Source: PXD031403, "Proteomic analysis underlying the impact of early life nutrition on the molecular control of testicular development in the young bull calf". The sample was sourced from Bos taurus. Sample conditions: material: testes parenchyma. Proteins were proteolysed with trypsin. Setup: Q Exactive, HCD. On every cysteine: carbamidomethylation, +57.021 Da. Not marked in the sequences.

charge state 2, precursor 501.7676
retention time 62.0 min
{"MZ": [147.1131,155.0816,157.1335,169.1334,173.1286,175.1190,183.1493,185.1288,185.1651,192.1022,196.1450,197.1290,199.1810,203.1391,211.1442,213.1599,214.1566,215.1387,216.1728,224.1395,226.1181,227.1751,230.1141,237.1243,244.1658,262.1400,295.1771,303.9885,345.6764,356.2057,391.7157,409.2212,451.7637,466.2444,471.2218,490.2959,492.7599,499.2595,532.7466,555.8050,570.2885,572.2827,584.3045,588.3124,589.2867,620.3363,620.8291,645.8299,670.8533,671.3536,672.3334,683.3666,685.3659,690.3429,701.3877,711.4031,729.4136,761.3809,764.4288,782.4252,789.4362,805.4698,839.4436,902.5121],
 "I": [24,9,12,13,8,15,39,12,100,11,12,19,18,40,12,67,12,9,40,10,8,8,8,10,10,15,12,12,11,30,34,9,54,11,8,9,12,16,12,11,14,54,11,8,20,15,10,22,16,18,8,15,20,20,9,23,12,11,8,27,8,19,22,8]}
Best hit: QPSSLGLVAM 90%
Chemical formula: C43H75N11O14S; Bonds covered: 4 of 9; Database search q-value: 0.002; Source protein: Thrombospondin type-1 domain-containing protein 7A (THSD7A, F1MLQ7); Taxon: Bos taurus; Measured neutral mass: 1001.521 Da; Residues the ladder does not order: Q1-P2, S3-G6, A9-M10
Fragment assignments:
- b2, 226.12
- p-H2O²⁺, 492.76
- b6, 570.29
- b7, 683.37
- b8-H2O, 764.43
- b8, 782.43
Further peaks fit a co-eluting peptide: YGPIYSFR, charge 2, m/z 501.76; its peaks: y1 175.12, y3 409.22, y4 572.28, y5 685.37, y7 839.44